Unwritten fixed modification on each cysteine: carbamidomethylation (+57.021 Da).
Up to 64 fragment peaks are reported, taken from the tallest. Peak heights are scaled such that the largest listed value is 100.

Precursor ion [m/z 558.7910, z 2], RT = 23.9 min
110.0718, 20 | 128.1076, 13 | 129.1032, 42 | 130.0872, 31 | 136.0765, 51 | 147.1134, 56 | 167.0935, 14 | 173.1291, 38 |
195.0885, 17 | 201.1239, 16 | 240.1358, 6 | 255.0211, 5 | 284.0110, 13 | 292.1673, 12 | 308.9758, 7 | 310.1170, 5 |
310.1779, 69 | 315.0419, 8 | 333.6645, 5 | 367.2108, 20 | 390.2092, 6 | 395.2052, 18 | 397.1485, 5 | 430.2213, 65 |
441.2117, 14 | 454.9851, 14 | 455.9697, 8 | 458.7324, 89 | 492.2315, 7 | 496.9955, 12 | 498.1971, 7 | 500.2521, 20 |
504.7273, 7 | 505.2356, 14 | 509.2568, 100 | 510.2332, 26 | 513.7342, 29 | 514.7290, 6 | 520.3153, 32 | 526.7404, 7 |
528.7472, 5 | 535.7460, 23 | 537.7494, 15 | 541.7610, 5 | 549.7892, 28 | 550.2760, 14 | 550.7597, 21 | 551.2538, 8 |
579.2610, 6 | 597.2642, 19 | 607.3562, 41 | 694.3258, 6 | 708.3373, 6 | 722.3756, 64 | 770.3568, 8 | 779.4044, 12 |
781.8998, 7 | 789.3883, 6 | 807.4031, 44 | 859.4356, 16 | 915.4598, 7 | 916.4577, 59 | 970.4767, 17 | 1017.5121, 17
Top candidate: VTGHN[Deamidated]SPLYK
Probability: 0.99
Molecular formula: C50H77N13O16
Calculated mass: 1115.5611 Da
Error: +5.7 ppm
Intensity explained: 76%
Bond coverage: 9 of 9
Protein match: Chitotriosidase-1 (CHIT1, Q13231)
Residues: 221-230
Protein's organism: Homo sapiens
Precursor neutral mass: 1115.567 Da
Order not shown by the fragments: none
What each peak is:
* 110.0718 = Imm-H
* 129.1032 = y1-H2O
* 130.0872 = y1-NH3
* 136.0765 = Imm-Y
* 147.1134 = y1
* 167.0935 = internal GH-CO
* 173.1291 = a2
* 195.0885 = internal GH
* 201.1239 = b2
* 240.1358 = b3-H2O
* 292.1673 = y2-H2O
* 310.1170 = internal GHN[Deamidated]
* 310.1779 = y2
* 367.2108 = a4
* 395.2052 = b4
* 397.1485 = internal GHN[Deamidated]S
* 430.2213 = y7 2+
* 458.7324 = y8 2+
* 500.2521 = y9-H2O 2+
* 509.2568 = y9 2+
* 510.2332 = b5
* 520.3153 = y4
* 549.7892 = parent-H2O 2+
* 550.2760 = parent-NH3 2+
* 579.2610 = b6-H2O
* 597.2642 = b6
* 694.3258 = b7
* 722.3756 = y6
* 779.4044 = a8
* 789.3883 = b8-H2O
* 807.4031 = b8
* 859.4356 = y7
* 916.4577 = y8
* 970.4767 = b9
* 1017.5121 = y9

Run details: Source organism: Homo sapiens. Cleavage enzyme: trypsin. Fragmented by HCD.